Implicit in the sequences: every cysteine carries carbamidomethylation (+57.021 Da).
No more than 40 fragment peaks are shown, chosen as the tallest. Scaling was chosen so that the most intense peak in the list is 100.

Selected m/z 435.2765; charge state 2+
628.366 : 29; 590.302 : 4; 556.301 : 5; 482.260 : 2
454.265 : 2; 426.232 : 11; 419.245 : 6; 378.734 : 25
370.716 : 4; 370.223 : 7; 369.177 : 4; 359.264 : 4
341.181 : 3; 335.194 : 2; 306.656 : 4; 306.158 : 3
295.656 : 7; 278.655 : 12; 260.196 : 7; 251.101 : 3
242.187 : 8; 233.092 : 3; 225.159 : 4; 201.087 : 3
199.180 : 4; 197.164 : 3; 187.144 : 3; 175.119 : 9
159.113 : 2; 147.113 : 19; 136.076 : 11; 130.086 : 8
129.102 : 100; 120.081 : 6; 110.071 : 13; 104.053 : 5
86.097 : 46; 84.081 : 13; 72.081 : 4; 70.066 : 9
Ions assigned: y1 +K at 147.113 | y2 +L at 260.196 | y3 +V at 359.264 | y6 +GPD at 628.366 | y7(2+) +K at 378.734 | b2 +LK at 242.187 | y1-H2O at 129.102 | y1-NH3 at 130.086 | y7-NH3(2+) at 370.223 | b2-NH3 at 225.159 | GPDV internal at 369.177 | Imm-P at 70.066 | Imm-V at 72.081 | Imm-K-NH3 at 84.081 | Imm-L/I at 86.097
Candidates:
- LKGPDVLK: probable
Elemental formula: C40H72N10O11; Calculated mass: 868.5382 Da; Precursor error: +0.3 ppm; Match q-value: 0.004; Protein match: 3-hydroxyisobutyryl-CoA hydrolase, mitochondrial (PSYICH_LOCUS7937, A0A9P0GDW4); Position in protein: 196-203; Protein's organism: Psylliodes chrysocephalus; Observed mass: 868.538 Da

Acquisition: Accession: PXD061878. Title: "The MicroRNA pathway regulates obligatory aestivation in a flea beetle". The material is from Psylliodes chrysocephalus. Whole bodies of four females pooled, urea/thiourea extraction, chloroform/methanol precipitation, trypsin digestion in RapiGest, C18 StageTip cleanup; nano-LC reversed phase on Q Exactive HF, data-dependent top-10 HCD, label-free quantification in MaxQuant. Sample conditions: material: whole body, adult females (pool of 4). The digesting enzyme was trypsin. Note that fragmentation was by HCD.